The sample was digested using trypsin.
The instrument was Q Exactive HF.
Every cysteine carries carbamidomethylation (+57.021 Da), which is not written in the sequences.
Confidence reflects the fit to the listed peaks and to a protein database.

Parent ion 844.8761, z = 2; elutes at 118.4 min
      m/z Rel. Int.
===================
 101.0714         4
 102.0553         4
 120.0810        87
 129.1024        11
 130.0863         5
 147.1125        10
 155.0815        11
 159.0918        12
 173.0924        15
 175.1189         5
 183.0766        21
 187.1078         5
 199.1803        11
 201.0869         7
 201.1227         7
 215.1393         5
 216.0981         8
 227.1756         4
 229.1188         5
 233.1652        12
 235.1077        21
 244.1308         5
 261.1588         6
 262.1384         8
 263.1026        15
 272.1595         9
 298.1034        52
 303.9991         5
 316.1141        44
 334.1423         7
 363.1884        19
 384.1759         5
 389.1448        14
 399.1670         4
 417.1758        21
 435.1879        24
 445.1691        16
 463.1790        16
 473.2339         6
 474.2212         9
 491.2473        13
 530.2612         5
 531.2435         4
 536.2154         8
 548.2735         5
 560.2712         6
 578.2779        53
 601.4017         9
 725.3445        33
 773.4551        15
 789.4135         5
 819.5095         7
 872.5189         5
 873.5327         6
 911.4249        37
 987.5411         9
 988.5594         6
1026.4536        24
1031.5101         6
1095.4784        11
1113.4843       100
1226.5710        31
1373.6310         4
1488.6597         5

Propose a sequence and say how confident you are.
1. EADFISDWFSQTDK - 99%

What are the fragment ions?
immonium Q	101.0714
a1	102.0553
immonium F	120.0810
y1-H2O	129.1024
y1-NH3	130.0863
y1	147.1125
immonium W	159.0918
a2	173.0924
b2-H2O	183.0766
b2	201.0869
IS internal	201.1227
SQ internal	216.0981
FI-CO internal	233.1652
FS internal	235.1077
y2-H2O	244.1308
FI internal	261.1588
y2	262.1384
DF internal	263.1026
b3-H2O	298.1034
b3	316.1141
ADF internal	334.1423
y3	363.1884
SDW internal	389.1448
a4	435.1879
b4-H2O	445.1691
b4	463.1790
y4-H2O	473.2339
y4-NH3	474.2212
y4	491.2473
SDWF internal	536.2154
y5-H2O	560.2712
y5	578.2779
y6	725.3445
y7	911.4249
y8	1026.4536
y9-H2O	1095.4784
y9	1113.4843
y10	1226.5710
y11	1373.6310
y12	1488.6597

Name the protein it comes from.
HDOD domain protein (HCCG_02038, A0ABN0BCU4), residues 123 to 136 (other genes whose proteins hold it: 1).

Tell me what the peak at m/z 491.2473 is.
It is y4 at m/z 491.2473: the last 4 residues (QTDK), charge 1+.

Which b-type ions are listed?
b2, b3 and b4.